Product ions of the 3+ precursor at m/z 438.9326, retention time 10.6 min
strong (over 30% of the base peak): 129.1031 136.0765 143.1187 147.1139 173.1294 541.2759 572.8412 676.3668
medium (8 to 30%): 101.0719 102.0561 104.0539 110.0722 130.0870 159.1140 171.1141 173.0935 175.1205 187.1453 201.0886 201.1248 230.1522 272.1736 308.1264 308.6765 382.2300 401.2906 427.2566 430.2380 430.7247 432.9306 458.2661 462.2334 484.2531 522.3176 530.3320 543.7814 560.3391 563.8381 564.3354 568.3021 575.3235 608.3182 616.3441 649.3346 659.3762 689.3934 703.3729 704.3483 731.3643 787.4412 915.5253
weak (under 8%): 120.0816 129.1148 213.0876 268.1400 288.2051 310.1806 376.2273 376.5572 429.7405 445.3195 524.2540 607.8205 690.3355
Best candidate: GLTKKQEELLR (confidence 99%)
Calculated mass: 1313.7667 Da
Bond coverage: 9 of 10
Source protein: Chaperone protein DnaJ (dnaJ, A0A4P6HJZ5)
Position in protein: 332-342
Observed mass: 1313.776 Da
Order taken from the database: G1-L2
Matched peaks: 175.1205 is y1, 288.2051 is y2, 401.2906 is y3, 530.3320 is y4, 659.3762 is y5, 787.4412 is y6, 915.5253 is y7, 458.2661 is y7++, 522.3176 is y8++, 572.8412 is y9++, 382.2300 is y9+++, 171.1141 is b2, 563.8381 is y9-H2O++, 564.3354 is y9-NH3++, 143.1187 is a2, 432.9306 is prec-H2O+++, 101.0719 is imm. Q, 102.0561 is imm. E, 129.1148 is imm. R

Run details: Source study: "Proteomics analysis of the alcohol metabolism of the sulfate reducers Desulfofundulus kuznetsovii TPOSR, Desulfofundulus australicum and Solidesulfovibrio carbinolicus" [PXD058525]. Mid-exponential cells pelleted, sonicated, reduced (DTT), urea-denatured, acrylamide-alkylated, protein aggregation capture on magnetic beads, on-bead trypsin digestion, C8 cleanup; label-free nLC-MS/MS on Orbitrap Exploris 480. The sample: material: cells; genotype: wild type; treatment: electron donor: ethanol; dose: 20 mM; medium: sulfate basal medium with cobalt and vitamin B12; time: mid-exponential phase. Digest: trypsin. Fragmentation: HCD; instrument: Orbitrap Exploris 480.